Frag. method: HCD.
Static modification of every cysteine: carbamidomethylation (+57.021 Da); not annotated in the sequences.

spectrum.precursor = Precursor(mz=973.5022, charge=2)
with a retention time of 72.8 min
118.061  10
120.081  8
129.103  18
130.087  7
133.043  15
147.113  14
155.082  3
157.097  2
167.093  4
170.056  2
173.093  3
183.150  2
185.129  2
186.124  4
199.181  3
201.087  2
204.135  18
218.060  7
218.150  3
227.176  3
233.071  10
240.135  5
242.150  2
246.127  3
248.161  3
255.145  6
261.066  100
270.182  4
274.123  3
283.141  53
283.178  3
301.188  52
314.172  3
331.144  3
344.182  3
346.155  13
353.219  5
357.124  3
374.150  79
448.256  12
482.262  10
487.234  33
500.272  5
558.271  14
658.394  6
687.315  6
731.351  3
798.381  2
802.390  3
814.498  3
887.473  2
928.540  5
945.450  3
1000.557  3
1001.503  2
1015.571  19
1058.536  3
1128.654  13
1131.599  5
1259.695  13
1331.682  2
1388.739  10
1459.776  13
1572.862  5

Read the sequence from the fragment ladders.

With m/z 973.5022 and charge 2+, the precursor has a neutral mass of 1944.990 Da.

We read the y series from the C-terminus, starting from water plus a proton (19.018):
y1 147.113: +128.095 = K
y2 204.135: +57.022 = G
y3 301.188: +97.053 = P
y4 448.256: +147.068 = F
y6 658.394: +210.138 = a gap (could be L/I + P, in either order)
y7 814.498: +156.104 = R
y8 928.540: +114.042 = N
y9 1015.571: +87.031 = S
y10 1128.654: +113.083 = L/I
y11 1259.695: +131.041 = M
y12 1388.739: +129.044 = E
y13 1459.776: +71.037 = A
y14 1572.862: +113.086 = L/I
Going from the last y ion to the whole peptide (MH+): 373.14 = a gap that this step does not resolve

For the b series, read from the N-terminus and start from a proton (1.007):
b ion 261.066: +260.059 = a gap that this step does not resolve
b ion 374.150: +113.084 = L/I
b ion 487.234: +113.084 = L/I
b ion 558.271: +71.037 = A
b ion 687.315: +129.044 = E

So far the sequence reads [gap 260.059]LLAEMLSNR[gap 210.138]FPGK, with masses in place of the unread parts. L is written for L/I.

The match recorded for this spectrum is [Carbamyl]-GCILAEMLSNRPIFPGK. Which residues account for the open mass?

Gap 260.059 -> [Carbamyl]-GC[Carbamidomethyl] (260.058)
Gap 210.138 -> PI (210.137)
Whole peptide: calculated 1944.991 Da, measured 1944.990.

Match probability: 99%
Assignments:
147.113 → y1
204.135 → y2
301.188 → y3
448.256 → y4
658.394 → y6
814.498 → y7
928.540 → y8
1015.571 → y9
1128.654 → y10
1259.695 → y11
1388.739 → y12
1459.776 → y13
1572.862 → y14
261.066 → b2
374.150 → b3
487.234 → b4
558.271 → b5
687.315 → b6
129.103 → y1-H2O
130.087 → y1-NH3
186.124 → y2-H2O
283.178 → y3-H2O
233.071 → a2
346.155 → a3
155.082 → internal PG
173.093 → internal AE-CO
185.129 → internal LA
199.181 → internal IL-CO
201.087 → internal AE
227.176 → internal IL
246.127 → internal CI-CO
274.123 → internal CI
314.172 → internal LAE
120.081 → imm(F)
133.043 → imm(C(cam))